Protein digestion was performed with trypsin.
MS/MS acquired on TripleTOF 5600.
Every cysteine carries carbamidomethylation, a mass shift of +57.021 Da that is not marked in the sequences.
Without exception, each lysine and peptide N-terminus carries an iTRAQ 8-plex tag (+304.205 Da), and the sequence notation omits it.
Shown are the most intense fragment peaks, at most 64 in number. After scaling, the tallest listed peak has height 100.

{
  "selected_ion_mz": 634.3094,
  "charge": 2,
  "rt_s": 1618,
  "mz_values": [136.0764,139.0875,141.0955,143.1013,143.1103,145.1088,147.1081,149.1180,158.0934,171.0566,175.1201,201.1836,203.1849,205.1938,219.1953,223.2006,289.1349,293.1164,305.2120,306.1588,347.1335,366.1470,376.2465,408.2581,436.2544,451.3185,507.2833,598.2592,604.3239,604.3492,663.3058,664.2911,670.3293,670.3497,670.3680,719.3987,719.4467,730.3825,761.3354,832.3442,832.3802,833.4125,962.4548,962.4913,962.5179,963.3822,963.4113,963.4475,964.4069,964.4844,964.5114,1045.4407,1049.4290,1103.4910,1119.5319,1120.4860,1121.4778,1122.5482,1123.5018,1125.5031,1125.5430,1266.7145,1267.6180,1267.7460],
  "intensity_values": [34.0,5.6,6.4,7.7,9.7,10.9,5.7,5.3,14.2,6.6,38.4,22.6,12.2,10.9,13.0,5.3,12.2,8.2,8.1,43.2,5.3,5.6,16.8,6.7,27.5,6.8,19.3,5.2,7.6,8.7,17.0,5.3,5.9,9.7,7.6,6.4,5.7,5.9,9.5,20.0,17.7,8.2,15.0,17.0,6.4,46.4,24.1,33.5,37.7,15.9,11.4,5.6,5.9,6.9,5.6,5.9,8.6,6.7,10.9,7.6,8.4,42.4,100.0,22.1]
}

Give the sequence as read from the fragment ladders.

For precursor m/z 634.3094 and charge 2+: neutral mass 1266.604 Da.

From the C-terminus, the y series, with water plus one proton (19.018) as its origin:
y1 175.1201: +156.1023 = R
y2 306.1588: +131.0387 = M
y4 598.2592: +292.1004 = a gap consistent with E + Y
y5 761.3354: +163.0762 = Y
y6 832.3802: +71.0448 = A
The gap from the last y ion to the whole peptide (MH+) is 435.23, which corresponds to M with the terminal +304.21

b ladder as read from the N-terminus, with a proton (1.007) as the base:
b1 436.2544: +435.2471 = M with the terminal +304.21
b2 507.2833: +71.0289 = A
b3 670.3497: +163.0664 = Y
b4 833.4125: +163.0628 = Y
b5 962.4548: +129.0423 = E
Delta mass, final b ion to full peptide (MH+ minus water): 287.15 = a gap consistent with M + R, or T + W

The matched peptide is MAYYEMR, calculated mass 1266.604 Da.

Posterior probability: 99%
Marked peaks: 136.08 -> immonium Y; 158.09 -> y1-NH3+; 175.12 -> y1+; 289.13 -> y2-NH3+; 305.21 -> cleaved tag; 306.16 -> y2+; 408.26 -> a1+; 436.25 -> b1+; 507.28 -> b2+; 598.26 -> y4+; 670.35 -> b3+; 761.34 -> y5+; 832.38 -> y6+; 833.41 -> b4+; 962.45 -> b5+